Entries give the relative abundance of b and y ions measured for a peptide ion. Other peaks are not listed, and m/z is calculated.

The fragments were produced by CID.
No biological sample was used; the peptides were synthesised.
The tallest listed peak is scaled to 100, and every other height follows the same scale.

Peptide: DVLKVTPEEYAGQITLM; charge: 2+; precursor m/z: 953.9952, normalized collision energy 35
328.19=3 b(3)
364.19=7 y(3)
456.28=5 b(4)
477.27=7 y(4)
506.27=1 b(9)++
555.35=16 b(5)
587.80=2 b(10)++
605.33=3 y(5)
623.32=4 b(11)++
651.83=2 b(12)++
656.40=67 b(6)
662.35=9 y(6)
715.86=8 b(13)++
733.39=11 y(7)
753.45=3 b(7)
772.40=26 b(14)++
790.41=8 y(14)++
822.93=60 b(15)++
846.95=14 y(15)++
879.47=58 b(16)++
882.49=8 b(8)
896.45=23 y(8)
896.48=23 y(16)++
1011.54=22 b(9)
1025.50=7 y(9)
1154.54=3 y(10)
1174.60=27 b(10)
1245.64=39 b(11)
1251.59=100 y(11)
1302.66=7 b(12)
1352.64=19 y(12)
1430.72=25 b(13)
1451.71=4 y(13)
1543.80=29 b(14)
1579.80=2 y(14)
1644.85=6 b(15)
1692.89=1 y(15)
1757.93=1 b(16)

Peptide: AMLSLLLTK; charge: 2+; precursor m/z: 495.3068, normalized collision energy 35
147.11=1 y(1)
203.08=27 b(2)
248.16=6 y(2)
294.21=1 y(5)++
316.17=10 b(3)
337.73=1 y(6)++
361.24=9 y(3)
394.27=21 y(7)++
403.20=11 b(4)
459.79=6 y(8)++
474.33=28 y(4)
516.29=12 b(5)
587.41=26 y(5)
629.37=7 b(6)
674.44=57 y(6)
742.45=6 b(7)
787.53=100 y(7)
843.50=7 b(8)
918.57=1 y(8)

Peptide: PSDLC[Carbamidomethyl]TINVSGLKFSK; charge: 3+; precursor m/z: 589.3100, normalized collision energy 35
185.09=4 b(2)
191.11=1 y(3)++
234.14=3 y(2)
255.16=1 y(4)++
300.12=16 b(3)
311.70=2 y(5)++
340.21=4 y(6)++
381.21=12 y(3)
383.73=19 y(7)++
413.20=10 b(4)
433.26=10 y(8)++
490.28=26 y(9)++
509.31=7 y(4)
546.82=8 y(10)++
573.23=13 b(5)
597.35=3 y(11)++
622.39=7 y(5)
674.28=21 b(6)
677.36=48 y(12)++
679.41=38 y(6)
693.36=1 b(13)++
733.91=29 y(13)++
766.45=87 y(7)
787.37=13 b(7)
791.42=94 y(14)++
810.41=5 b(15)++
834.93=100 y(15)++
865.51=17 y(8)
901.41=25 b(8)
979.56=34 y(9)
1000.48=5 b(9)
1087.51=1 b(10)
1092.64=2 y(10)
1144.53=1 b(11)
1193.69=1 y(11)
1257.61=2 b(12)
1353.72=1 y(12)
1385.71=1 b(13)
1466.80=1 y(13)